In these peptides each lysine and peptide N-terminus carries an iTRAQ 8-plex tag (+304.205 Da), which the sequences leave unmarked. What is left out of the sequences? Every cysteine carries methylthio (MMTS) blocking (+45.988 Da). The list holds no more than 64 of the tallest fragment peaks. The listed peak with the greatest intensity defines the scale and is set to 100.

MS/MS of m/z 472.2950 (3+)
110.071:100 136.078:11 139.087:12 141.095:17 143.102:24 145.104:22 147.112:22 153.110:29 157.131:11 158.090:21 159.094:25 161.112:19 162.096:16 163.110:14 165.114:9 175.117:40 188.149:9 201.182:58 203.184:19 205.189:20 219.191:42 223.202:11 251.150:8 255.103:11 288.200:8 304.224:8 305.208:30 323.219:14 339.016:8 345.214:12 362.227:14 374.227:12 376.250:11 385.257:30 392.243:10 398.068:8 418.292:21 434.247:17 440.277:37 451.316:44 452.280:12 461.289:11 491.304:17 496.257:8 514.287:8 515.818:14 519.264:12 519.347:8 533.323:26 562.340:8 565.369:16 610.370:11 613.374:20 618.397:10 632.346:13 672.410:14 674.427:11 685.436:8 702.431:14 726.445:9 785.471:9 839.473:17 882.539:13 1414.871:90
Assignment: LDRLVEPLR (near certain, 99%)
PTMs: only the fixed ones | Molecular formula: C56[13C]7H111N18[15N]O17 | Intensity explained: 22% | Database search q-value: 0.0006 | From protein: Cullin-associated NEDD8-dissociated protein 1 (CAND1, Q86VP6) | Protein positions: 1142-1150 | Organism: Homo sapiens | Order taken from the database: none
Fragment assignments: 158.090 is y1-17 | 175.117 is y1 | 288.200 is y2 | 305.208 is cleaved tag | 345.214 is b3^2 | 385.257 is y3 | 418.292 is b1 | 514.287 is y4 | 515.818 is b6^2 | 533.323 is b2 | 613.374 is y5 | 672.410 is b3-17 | 726.445 is y6 | 785.471 is b4-17 | 882.539 is y7

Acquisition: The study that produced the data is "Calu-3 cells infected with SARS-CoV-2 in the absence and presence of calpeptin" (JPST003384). The sample was sourced from Homo sapiens. Recorded for this sample: strain: Calu-3; material: cells. The digesting enzyme was trypsin. Analysis was carried out on TripleTOF 5600.